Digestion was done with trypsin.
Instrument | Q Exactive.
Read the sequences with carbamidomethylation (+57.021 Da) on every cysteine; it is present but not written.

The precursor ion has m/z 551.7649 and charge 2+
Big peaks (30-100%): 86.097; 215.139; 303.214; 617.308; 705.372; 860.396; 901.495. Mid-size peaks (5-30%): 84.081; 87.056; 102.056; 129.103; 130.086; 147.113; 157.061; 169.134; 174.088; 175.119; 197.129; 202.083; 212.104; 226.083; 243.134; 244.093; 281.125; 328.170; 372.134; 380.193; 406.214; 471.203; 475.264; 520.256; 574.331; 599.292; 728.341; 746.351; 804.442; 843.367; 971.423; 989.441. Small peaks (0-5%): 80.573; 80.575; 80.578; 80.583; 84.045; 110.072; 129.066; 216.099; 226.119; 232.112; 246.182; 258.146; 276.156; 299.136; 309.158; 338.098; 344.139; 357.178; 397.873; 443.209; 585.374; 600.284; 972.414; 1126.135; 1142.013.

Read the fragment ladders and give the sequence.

Neutral mass 1101.515 Da (precursor m/z 551.7649, 2+).

The y series goes from the C-terminus, and its starting value is water plus a proton (19.018):
y1 147.113: +128.095 = K
y2 246.182: +99.069 = V
y3 406.214: +160.032 = C(+57.02)
y4 520.256: +114.042 = N
y5 617.308: +97.052 = P
y6 746.351: +129.043 = E
y7 860.396: +114.045 = N
y8 989.441: +129.045 = E
Last y -> MH+ (whole peptide): 113.08 = L/I

Take a proton (1.007) as the start and read the b series from the N-terminus:
b2 243.134: +242.127 = a gap, perhaps E + L/I, or K + N
b3 357.178: +114.044 = N

Matched to IENEPNCVK, 1101.512 Da calc. Caveat: nothing in these steps tells L from I.

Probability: 99%
Ion assignments: 84.045: Imm-E-H2O, 84.081: Imm-K-NH3, 86.097: Imm-L/I, 87.056: Imm-N, 102.056: Imm-E, 129.103: y1-H2O+, 130.086: y1-NH3+, 147.113: y1+, 212.104: internal-PN, 215.139: a2+, 216.099: internal-EN-CO, 226.083: internal-EN-H2O, 243.134: b2+, 244.093: internal-EN, 246.182: y2+, 309.158: y5++, 357.178: b3+, 372.134: internal-PNC, 406.214: y3+, 471.203: internal-PNCV, 520.256: y4+, 600.284: y5-NH3+, 617.308: y5+, 728.341: y6-H2O+, 746.351: y6+, 843.367: y7-NH3+, 860.396: y7+, 971.423: y8-H2O+, 972.414: y8-NH3+, 989.441: y8+
Likely also present: NSPVMVGDKR, 2+, precursor 551.79. Ions: 175.119: y1+, 202.083: b2+, 299.136: b3+, 303.214: y2+, 475.264: y4+, 574.331: y5+, 705.372: y6+, 804.442: y7+, 901.495: y8+